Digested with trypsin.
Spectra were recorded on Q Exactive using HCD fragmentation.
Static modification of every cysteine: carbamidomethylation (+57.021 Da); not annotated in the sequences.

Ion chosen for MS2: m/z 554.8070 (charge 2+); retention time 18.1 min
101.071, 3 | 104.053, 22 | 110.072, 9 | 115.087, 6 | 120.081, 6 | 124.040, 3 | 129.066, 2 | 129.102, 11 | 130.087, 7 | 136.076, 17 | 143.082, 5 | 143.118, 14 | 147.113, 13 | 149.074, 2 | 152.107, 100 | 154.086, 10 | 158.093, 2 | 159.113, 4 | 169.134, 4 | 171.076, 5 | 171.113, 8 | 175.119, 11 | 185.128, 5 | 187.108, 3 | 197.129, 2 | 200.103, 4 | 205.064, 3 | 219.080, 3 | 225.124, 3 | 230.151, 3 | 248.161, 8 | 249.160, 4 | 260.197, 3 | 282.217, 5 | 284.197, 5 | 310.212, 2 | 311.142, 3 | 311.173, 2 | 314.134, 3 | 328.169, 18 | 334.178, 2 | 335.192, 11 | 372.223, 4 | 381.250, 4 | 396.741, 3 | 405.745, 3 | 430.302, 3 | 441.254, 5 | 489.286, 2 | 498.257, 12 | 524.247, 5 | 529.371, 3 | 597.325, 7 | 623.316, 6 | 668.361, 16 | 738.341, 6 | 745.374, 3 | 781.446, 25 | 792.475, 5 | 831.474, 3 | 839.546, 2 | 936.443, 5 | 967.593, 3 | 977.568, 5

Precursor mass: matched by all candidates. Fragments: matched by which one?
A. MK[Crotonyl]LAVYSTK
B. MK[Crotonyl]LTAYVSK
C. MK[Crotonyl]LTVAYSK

A, that is, MK[Crotonyl]LAVYSTK. The number of matched b and y ions is 11 for A, 7 for B and 7 for C.

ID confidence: 99%
Annotation:
| m/z | ion |
|---|---|
| 104.053 | immonium M |
| 129.102 | y1-H2O |
| 130.087 | y1-NH3 |
| 136.076 | immonium Y |
| 147.113 | y1 |
| 230.151 | y2-H2O |
| 248.161 | y2 |
| 284.197 | int(LAV) |
| 311.142 | b2-NH3 |
| 328.169 | b2 |
| 334.178 | int(AVY) |
| 335.192 | y3 |
| 381.250 | int(K[Crotonyl]LA) |
| 441.254 | b3 |
| 489.286 | y8++ |
| 498.257 | y4 |
| 597.325 | y5 |
| 668.361 | y6 |
| 781.446 | y7 |
| 977.568 | y8 |